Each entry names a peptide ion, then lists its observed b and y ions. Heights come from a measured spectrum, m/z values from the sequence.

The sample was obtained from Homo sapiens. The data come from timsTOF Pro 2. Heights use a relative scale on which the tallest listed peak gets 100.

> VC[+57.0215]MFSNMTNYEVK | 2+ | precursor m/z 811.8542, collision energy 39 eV
391.147, 100% = b3; 538.287, 91% = y4; 1363.602, 76% = y11; 260.106, 69% = b2; 753.378, 68% = y6; 884.418, 68% = y7; 998.461, 67% = y8; 652.330, 62% = y5; 1085.493, 51% = y9; 375.224, 35% = y3
1232.562, 33% = y10; 538.215, 31% = b4

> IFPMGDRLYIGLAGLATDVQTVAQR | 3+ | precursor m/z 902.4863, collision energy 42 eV
702.389, 100% = y6; 1017.532, 88% = y9; 374.215, 85% = y3; 574.331, 79% = y5; 1258.675, 75% = y12; 801.458, 66% = y7; 1223.150, 62% = y23^2; 665.360, 57% = y13^2; 473.283, 50% = y4; 1206.634, 48% = b10
916.485, 47% = y8; 1201.654, 46% = y11; 953.001, 45% = b18^2; 632.331, 44% = b11^2; 1263.655, 42% = b11; 1447.777, 40% = b13; 261.160, 38% = b2; 1088.569, 38% = y10; 1109.103, 37% = y21^2; 724.392, 34% = b13^2
303.178, 34% = y2; 752.903, 33% = b14^2; 358.213, 32% = b3; 688.873, 31% = b12^2; 1329.712, 29% = y13; 1093.550, 27% = b9; 809.445, 26% = b15^2; 465.747, 25% = b8^2; 1002.535, 23% = b19^2; 547.279, 23% = b9^2
544.788, 21% = y10^2; 1376.740, 21% = b12; 1504.798, 17% = b14; 509.270, 17% = y9^2; 1499.818, 16% = y15; 601.330, 14% = y11^2; 930.487, 13% = b8; 1442.796, 13% = y14; 1174.623, 12% = y22^2; 1688.919, 10% = b16
817.403, 6% = b7; 1617.882, 6% = b15; 806.954, 6% = y16^2

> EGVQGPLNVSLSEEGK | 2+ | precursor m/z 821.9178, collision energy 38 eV
1172.616, 100% = y11; 333.177, 70% = y3; 749.368, 66% = y7; 471.220, 47% = b5; 1075.563, 46% = y10; 962.479, 41% = y9; 549.251, 39% = y5; 414.198, 36% = b4; 662.336, 32% = y6; 286.140, 31% = b3
1229.637, 28% = y12; 462.219, 26% = y4; 848.436, 20% = y8; 1357.696, 18% = y13; 894.468, 18% = b9; 1181.616, 9% = b12

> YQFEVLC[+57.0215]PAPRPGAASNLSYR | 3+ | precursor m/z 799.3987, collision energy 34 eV
865.444, 100% = y16^2; 292.129, 94% = b2; 914.978, 93% = y17^2; 780.393, 72% = b6; 568.240, 69% = b4; 979.499, 52% = y18^2; 439.198, 48% = b3; 1053.033, 43% = y19^2; 425.214, 42% = y3; 728.886, 42% = y14^2
940.423, 42% = b7; 810.410, 40% = y7; 652.341, 31% = y5; 808.902, 21% = y15^2; 1205.566, 19% = b10; 644.841, 18% = y12^2; 667.309, 10% = b5